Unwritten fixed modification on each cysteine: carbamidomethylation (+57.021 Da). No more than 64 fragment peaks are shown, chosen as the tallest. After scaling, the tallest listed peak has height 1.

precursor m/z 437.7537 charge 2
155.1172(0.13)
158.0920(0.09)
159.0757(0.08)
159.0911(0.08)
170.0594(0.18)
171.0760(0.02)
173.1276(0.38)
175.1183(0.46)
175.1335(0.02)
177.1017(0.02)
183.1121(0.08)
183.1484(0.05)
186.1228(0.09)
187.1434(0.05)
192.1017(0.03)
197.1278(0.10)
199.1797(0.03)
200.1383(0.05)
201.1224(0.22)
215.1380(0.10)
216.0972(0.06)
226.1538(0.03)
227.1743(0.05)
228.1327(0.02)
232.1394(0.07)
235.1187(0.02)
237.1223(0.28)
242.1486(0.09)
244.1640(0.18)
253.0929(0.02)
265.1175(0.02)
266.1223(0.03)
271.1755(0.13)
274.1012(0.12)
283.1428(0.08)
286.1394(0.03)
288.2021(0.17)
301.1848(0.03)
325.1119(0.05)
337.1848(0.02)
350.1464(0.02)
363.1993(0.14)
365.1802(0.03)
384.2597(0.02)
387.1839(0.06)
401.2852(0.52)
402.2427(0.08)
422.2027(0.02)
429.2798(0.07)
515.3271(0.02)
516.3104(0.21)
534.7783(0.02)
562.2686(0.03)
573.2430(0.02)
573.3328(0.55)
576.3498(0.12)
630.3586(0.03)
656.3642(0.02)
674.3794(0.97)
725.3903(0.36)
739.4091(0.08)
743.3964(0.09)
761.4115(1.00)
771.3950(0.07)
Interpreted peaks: 158.0920 is y(1)-NH3 | 159.0757 is int TG | 173.1276 is a(2) | 175.1183 is y(1) | 183.1121 is b(2)-H2O | 199.1797 is int LL-CO | 201.1224 is b(2) | 227.1743 is int LL | 271.1755 is y(2)-NH3 | 274.1012 is int TGD | 286.1394 is int GDL | 288.2021 is y(2) | 384.2597 is y(3)-NH3 | 387.1839 is int TGDL | 401.2852 is y(3) | 516.3104 is y(4) | 573.3328 is y(5) | 656.3642 is y(6)-H2O | 674.3794 is y(6) | 743.3964 is y(7)-H2O | 761.4115 is y(7)
Best match: ISTGDLLR
Confidence in the match: tentative, 50%
Could also be: ISTGDILR, tentative, 50%
Measured neutral mass: 873.493 Da

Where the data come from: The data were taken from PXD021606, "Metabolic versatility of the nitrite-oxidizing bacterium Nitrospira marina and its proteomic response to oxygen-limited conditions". The sample analysed here came from Nitrospira marina Nb-295. Digestion enzyme: trypsin. The mass spectrometer used for acquisition was Q Exactive.